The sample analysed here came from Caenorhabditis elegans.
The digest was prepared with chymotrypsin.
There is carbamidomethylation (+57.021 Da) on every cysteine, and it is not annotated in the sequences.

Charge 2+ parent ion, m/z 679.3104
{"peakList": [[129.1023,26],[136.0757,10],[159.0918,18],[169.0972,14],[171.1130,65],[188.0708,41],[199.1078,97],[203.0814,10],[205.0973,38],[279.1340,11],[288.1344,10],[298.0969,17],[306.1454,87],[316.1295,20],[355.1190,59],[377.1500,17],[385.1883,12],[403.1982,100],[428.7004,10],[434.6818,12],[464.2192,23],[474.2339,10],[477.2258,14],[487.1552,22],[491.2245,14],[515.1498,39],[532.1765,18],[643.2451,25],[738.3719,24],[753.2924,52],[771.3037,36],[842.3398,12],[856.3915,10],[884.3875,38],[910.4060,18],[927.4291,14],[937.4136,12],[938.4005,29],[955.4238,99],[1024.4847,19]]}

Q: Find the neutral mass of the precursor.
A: Subtract 1.00728 from the m/z and multiply the result by 2: 1356.606 Da.

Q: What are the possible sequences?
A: CGHCKQLAPTW
Confidence: 99%

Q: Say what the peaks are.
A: y1 (205.0973), y2 (306.1454), y3 (403.1982), y4 (474.2339), b3 (355.1190), b4 (515.1498), b5 (643.2451), b6 (771.3037), b7 (884.3875), b8 (955.4238), y2-H2O (288.1344), y3-H2O (385.1883), b6-H2O (753.2924), b6-H2O 2+ (377.1500), b8-H2O (937.4136), b8-NH3 (938.4005), a4 (487.1552), a7 (856.3915), a8 (927.4291), int. AP (169.0972), int. PT-CO (171.1130), int. PT (199.1078), int. HC (298.0969), immonium W (159.0918)

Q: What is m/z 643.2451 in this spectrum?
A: m/z 643.2451 is due to b5, that is, the first 5 residues (CGHCK), charge 1+.

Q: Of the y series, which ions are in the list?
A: y1, y2, y3 and y4.

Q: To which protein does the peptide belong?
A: Protein disulfide-isomerase 2 (pdi-2, Q17770), residues 393 to 403.

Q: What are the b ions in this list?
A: b3, b4, b5, b6, b7 and b8.